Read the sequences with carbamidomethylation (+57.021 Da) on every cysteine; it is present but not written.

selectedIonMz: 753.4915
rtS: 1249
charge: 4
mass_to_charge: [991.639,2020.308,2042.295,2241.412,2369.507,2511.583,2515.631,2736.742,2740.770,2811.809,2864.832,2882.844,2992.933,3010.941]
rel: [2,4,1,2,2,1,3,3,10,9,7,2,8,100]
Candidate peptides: no reliable match
Neutral mass: 3009.937 Da

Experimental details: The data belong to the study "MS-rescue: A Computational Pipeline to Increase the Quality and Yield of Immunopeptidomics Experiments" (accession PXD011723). Sample from Homo sapiens. Sample details: strain: Jurkat; material: cells; health: T-cell acute lymphoblastic leukemia; treatment: lysis with sodium deoxycholate; dose: 0.25% (w/v); extract: HLA class I immunoprecipitation (W6/32); fraction: pooled even fractions. No digest: the peptides were measured without adding a protease. Spectra from Orbitrap Fusion Lumos.